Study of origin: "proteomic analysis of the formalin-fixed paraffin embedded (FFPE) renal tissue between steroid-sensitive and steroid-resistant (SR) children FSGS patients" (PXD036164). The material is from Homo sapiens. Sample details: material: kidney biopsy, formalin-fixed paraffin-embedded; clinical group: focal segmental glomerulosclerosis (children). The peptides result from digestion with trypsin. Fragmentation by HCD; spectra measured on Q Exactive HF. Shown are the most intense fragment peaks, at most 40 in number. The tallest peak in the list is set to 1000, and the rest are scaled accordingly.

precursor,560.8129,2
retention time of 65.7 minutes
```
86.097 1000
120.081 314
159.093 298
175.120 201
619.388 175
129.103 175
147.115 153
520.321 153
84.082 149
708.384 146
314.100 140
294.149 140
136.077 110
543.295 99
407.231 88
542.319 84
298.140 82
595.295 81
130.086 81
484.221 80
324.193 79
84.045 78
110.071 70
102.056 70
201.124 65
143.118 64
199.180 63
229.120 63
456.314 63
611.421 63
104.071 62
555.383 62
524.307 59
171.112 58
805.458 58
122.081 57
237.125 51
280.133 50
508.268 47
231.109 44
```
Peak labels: imm(K-NH3) 84.082; imm(L/I) 86.097; y1-H2O 129.103; y1-NH3 130.086; y1 147.115; imm(W) 159.093; a2 201.124; b2 229.120; y2 294.149; b3-H2O 298.140; y3 407.231; b4-H2O 484.221; y4 520.321; y5 619.388; y6 805.458
Peptide call: (fo)-LSSWVLLM(ox)K 0.85
Modifications: formylation on the N-terminus and oxidation on M8 | Chemical formula: C52H85N11O14S | Monoisotopic mass: 1119.5998 Da | Intensity explained: 56% | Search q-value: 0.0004 | Protein: Alpha-1-antitrypsin (SERPINA1, P01009) | Taxon: Homo sapiens | Residues whose order the peaks leave open: L1-S2